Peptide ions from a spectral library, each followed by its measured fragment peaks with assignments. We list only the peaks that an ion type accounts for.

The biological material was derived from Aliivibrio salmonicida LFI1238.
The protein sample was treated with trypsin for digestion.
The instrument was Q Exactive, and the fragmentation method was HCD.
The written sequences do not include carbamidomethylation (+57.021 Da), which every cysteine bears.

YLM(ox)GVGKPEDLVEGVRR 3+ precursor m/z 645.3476
136.076  1000 [imm(Y)]
175.119  430 [y1]
186.124  261 [internal GK]
205.064  159 [internal M(ox)G]
244.158  106 [y4^2]
249.160  964 [a2]
277.155  310 [b2]
304.132  182 [internal M(ox)GV]
318.148  143 [internal LM(ox)G]
414.756  311 [y7^2]
424.190  105 [b3]
472.269  83 [y8^2]
487.310  112 [y4]
553.295  351 [y15^3]
585.318  574 [y10^2]
590.990  158 [y16^3]
624.011  264 [prec-64^3]
649.367  127 [y11^2]
677.875  898 [y12^2]
727.413  120 [y13^2]
755.920  879 [y14^2]
797.440  728 [y15-64^2]
828.506  167 [y7]
829.439  369 [y15^2]
1152.599  96 [y10-17]
1169.628  82 [y10]
P(correct): 0.99